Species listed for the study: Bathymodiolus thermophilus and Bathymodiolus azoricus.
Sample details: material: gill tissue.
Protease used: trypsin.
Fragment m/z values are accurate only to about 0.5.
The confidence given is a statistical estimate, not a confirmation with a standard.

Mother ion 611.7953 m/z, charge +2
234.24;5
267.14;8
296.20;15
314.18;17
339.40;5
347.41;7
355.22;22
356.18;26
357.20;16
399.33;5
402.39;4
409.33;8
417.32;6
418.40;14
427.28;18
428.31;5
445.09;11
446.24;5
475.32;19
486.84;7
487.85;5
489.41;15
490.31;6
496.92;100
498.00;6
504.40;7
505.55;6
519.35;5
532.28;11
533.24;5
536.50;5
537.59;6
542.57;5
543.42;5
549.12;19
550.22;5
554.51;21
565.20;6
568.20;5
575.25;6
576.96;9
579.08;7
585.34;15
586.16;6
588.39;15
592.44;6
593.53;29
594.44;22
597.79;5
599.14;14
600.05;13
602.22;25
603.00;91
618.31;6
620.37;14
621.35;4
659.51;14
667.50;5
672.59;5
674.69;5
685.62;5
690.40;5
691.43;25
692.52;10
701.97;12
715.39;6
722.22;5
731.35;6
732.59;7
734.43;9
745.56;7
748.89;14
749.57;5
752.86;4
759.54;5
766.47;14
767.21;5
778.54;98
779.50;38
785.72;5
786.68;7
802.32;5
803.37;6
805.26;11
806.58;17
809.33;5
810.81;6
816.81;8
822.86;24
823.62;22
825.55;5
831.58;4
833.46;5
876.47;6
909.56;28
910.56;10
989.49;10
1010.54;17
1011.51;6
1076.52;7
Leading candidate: DPTMSAMAALSK
Estimated probability: 0.99
Not ruled out: none close
Matched intensity: 52% | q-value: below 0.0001 | Observed mass: 1221.576 Da | Order taken from the database: none
Annotation:
496.92 → y10-18^2+
778.54 → y8
603.00 → prec-18^2+
779.50 → y8 isotope
909.56 → y9
691.43 → y7
554.51 → y11^2+
427.28 → b4-18
314.18 → b3
1010.54 → y10
489.41 → y5
585.34 → b6-18
296.20 → b3-18
418.40 → y4
620.37 → y6
805.26 → b8
445.09 → b4
532.28 → b5
692.52 → y7 isotope
989.49 → b10
910.56 → y9 isotope
734.43 → b7
347.41 → y3
1076.52 → b11
1011.51 → y10 isotope
876.47 → b9
417.32 → a4
586.16 → b6-18 isotope
490.31 → y5 isotope
428.31 → b4-18 isotope
533.24 → b5 isotope
234.24 → y2
621.35 → y6 isotope